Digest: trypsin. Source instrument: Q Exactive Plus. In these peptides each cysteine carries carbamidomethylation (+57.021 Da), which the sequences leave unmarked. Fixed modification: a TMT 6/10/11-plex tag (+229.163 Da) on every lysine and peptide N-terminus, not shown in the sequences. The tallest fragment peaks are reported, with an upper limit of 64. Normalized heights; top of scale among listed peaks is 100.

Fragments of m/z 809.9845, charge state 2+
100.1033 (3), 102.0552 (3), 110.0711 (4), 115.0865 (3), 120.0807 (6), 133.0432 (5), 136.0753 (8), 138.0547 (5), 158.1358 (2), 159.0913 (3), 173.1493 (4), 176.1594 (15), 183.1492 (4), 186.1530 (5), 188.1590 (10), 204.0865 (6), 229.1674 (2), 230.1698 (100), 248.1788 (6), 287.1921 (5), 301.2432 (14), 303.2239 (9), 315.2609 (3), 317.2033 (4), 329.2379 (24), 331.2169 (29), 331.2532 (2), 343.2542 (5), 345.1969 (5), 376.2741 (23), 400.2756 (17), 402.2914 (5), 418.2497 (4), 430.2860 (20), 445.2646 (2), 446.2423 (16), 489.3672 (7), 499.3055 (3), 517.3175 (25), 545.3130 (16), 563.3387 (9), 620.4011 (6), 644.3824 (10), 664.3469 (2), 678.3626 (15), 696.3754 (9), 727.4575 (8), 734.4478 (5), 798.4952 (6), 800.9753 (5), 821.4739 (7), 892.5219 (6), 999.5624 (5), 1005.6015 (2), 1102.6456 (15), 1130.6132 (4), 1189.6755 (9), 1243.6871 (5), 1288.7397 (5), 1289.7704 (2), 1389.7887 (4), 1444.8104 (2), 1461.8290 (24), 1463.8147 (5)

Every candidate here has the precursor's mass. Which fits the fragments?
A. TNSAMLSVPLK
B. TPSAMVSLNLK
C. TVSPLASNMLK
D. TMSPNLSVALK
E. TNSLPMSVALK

(C)

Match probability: 99%
Labelled peaks: 230.1698 (intact tag); 303.2239 (a1); 331.2169 (b1); 376.2741 (y1); 402.2914 (a2); 430.2860 (b2); 489.3672 (y2); 499.3055 (b3-18); 517.3175 (b3); 620.4011 (y3); 727.4575 (b5); 734.4478 (y4); 798.4952 (b6); 800.9753 (parent-18(2+)); 821.4739 (y5); 892.5219 (y6); 999.5624 (b8); 1005.6015 (y7); 1102.6456 (y8); 1130.6132 (b9); 1189.6755 (y9); 1243.6871 (b10); 1288.7397 (y10)